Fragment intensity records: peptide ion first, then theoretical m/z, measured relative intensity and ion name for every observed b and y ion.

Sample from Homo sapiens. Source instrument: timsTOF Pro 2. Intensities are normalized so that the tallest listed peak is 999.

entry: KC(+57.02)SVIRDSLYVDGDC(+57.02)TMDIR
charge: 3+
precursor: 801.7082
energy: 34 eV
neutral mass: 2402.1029
         m/z           RA          ion
--------------------------------------
     288.203          449           y2
     289.133          332           b2
     376.165          306           b3
     398.178          323         y6++
     403.230          344           y3
     430.226          424         b7++
     475.233          344           b4
     530.284          315         b9++
     534.270          260           y4
     541.716          697         y9++
     611.816          365        b10++
     635.318          315           y5
     661.350          327        b11++
     672.782          260        y11++
     718.864          999        b12++
     747.375          382        b13++
     795.349          336           y6
     804.888          365        b14++
     884.903          180        b15++
     908.404           38        y15++
     910.376          222           y7
     946.477          252           b8
     967.397          273           y8
    1000.947          311        b17++
    1057.996          160        y18++
    1058.461          424        b18++
    1082.424          231           y9
    1115.003          243        b19++
    1138.011          243        y19++
    1181.493          277          y10
    1222.625          164          b10
    1321.693          323          b11
    1544.672           38          y13
    1608.769          231          b14

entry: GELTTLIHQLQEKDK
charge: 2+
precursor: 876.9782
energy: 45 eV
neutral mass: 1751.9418
         m/z           RA          ion
--------------------------------------
     502.251          999           b5
     615.335          566           b6
     888.479          633           y7
    1025.537          666           y8
    1138.621          699           y9
    1234.679          333          b11

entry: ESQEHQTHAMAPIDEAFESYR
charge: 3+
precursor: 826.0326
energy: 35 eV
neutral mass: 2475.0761
         m/z           RA          ion
--------------------------------------
     474.183          490           b4
     489.207          738         b8++
     524.726          973         b9++
     554.257          496           y4
     590.246          555        b10++
     611.242          268           b5
     613.788          470        y10++
     625.765          600        b11++
     674.291          999        b12++
     772.362          287           y6
     788.346           59        b14++
     888.386          555        b16++
     901.405          372           y7
     933.428          274        y16++
    1016.432          503           y8
    1026.442          516        b18++
    1066.479          555        y18++
    1130.508          294        y19++
    1226.569           59          y10
    1250.522          372          b11
    1297.606          255          y11
    1428.646          457          y12
    1499.683          261          y13

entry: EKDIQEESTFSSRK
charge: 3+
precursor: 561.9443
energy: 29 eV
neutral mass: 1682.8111
         m/z           RA          ion
--------------------------------------
     363.201          329         y6++
     390.246          306           y3
     406.717          410         y7++
     477.278          999           y4
     480.219          100         b8++
     486.256          155           b4
     599.789          301        y10++
     614.314          310           b5
     624.346          643           y5
     691.310          169        b12++
     713.844          278        y12++
     725.394          150           y6
     743.357          242           b6
     777.892          652        y13++
     812.426          324           y7
     872.400          329           b7
     941.469          205           y8
     959.432          456           b8
    1060.479          360           b9
    1070.511          105           y9

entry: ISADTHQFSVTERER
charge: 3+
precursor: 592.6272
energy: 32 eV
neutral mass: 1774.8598
         m/z           RA          ion
--------------------------------------
     438.730          583         y7++
     460.263          592           y3
     488.235          620           b5
     512.265          823         y8++
     576.294          971         y9++
     644.823          740        y10++
     695.347          426        y11++
     752.861          925        y12++
     753.353          999           b7
     788.379          980        y13++
     801.381          444        b14++
     831.895          990        y14++
     876.453          796           y7

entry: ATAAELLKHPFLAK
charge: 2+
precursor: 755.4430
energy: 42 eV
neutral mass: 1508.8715
         m/z           RA          ion
--------------------------------------
     315.166          964           b4
     331.234          547           y3
     444.209          495           b5
     478.302          591           y4
     557.293          739           b6
     575.355          956           y5
     670.377           87           b7
     712.414          999           y6
     798.472          895           b8
     840.509          434           y7
     935.531          547           b9
     953.593          695           y8
    1032.584          330          b10
    1066.677          469           y9
    1179.652          487          b11
    1195.720          521          y10
    1266.757          408          y11
    1337.794          235          y12
    1363.773          426          b13

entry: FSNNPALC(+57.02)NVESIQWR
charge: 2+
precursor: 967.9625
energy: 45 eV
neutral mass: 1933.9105
         m/z           RA          ion
--------------------------------------
     349.151          474           b3
     361.198          582           y2
     463.194          352           b4
     489.257          410           y3
     602.341          611           y4
     631.283          280           b6
     689.373          395           y5
     744.367          446           b7
     818.416          151           y6
     904.398          144           b8
     917.484          510           y7
    1031.527          410           y8
    1117.510          999          b10
    1191.557          661           y9
    1246.552          352          b11
    1304.642          201          y10
    1375.679           65          y11
    1472.731          582          y12

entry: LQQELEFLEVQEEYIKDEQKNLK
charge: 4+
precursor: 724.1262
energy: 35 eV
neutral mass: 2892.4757
         m/z           RA          ion
--------------------------------------
     370.208          361           b3
     374.240          392           y3
     499.251          561           b4
     501.783          630         y8++
     502.335          361           y4
     558.325          615         y9++
     612.335          315           b5
     630.393          284           y5
     639.856          799        y10++
     704.378          622        y11++
     741.378          676           b6
     759.436          553           y6
     768.899          845        y12++
     832.928          577        y13++
     874.463          400           y7
     882.462          907        y14++
     888.446          692           b7
     946.984          999        y15++
    1001.530          638           b8
    1002.558          730           y8
    1003.526          799        y16++
    1077.060          745        y17++
    1115.642          207           y9
    1130.573          661           b9
    1141.581          500        y18++
    1198.123          453        y19++
    1486.742           69          b12

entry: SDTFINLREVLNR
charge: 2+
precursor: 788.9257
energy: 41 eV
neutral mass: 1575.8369
         m/z           RA          ion
--------------------------------------
     304.114          872           b3
     451.182          432           b4
     501.314          999           y4
     564.266          827           b5
    1076.537          373           b9
    1175.605          343          b10

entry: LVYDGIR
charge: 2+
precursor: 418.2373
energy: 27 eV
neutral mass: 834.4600
         m/z           RA          ion
--------------------------------------
     213.160          135           b2
     288.203          268           y2
     345.224          180           y3
     460.251          189           y4
     491.250          137           b4
     623.315          999           y5
     722.383          247           y6

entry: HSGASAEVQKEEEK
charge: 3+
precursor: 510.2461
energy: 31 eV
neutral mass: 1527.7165
         m/z           RA          ion
--------------------------------------
     276.155          752           y2
     405.198          595           y3
     440.189          101           b5
     511.226          618           b6
     534.241          831           y4
     627.292          831        b12++
     640.269          965           b7
     652.820          999        y12++
     662.336          640           y5
     739.337          370           b8
     790.394          561           y6
     889.463          281           y7

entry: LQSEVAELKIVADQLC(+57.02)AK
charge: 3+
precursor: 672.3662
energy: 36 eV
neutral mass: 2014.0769
         m/z           RA          ion
--------------------------------------
     242.150          999           b2
     329.182          945           b3
     458.225          827           b4
     573.321          666        y10++
     619.323          849           y5
     729.903          849        y13++
     734.350           97           y6
     757.373          634           b7
     805.387          677           y7
     887.474          719        y16++
     904.456          462           y8
     951.504          118        y17++
    1017.540          806           y9
    1145.635          559          y10
    1258.719          258          y11
    1387.761          247          y12

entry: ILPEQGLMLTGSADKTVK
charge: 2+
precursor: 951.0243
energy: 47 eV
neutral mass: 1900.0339
         m/z           RA          ion
--------------------------------------
     475.324          806           y4
     805.441          612           y8
     882.475          983           b8
     906.489          919           y9
    1019.573          999          y10
    1150.614          338          y11
    1320.719          564          y13

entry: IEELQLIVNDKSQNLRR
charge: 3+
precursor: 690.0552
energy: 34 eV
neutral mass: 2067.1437
         m/z           RA          ion
--------------------------------------
     243.134           96           b2
     372.177          445           b3
     451.270          628         y7++
     485.261          209           b4
     508.783          523         y8++
     565.805          401         y9++
     613.319          209           b5
     615.339          790        y10++
     671.881          999        y11++
     726.403          314           b6
     728.423          615        y12++
     792.452          480        y13++
     839.487          188           b7
     848.995          619        y14++
     901.533          301           y7
     913.516          702        y15++
     978.037          401        y16++
    1167.626          236          b10
    1229.671          240          y10
    1455.839           39          y12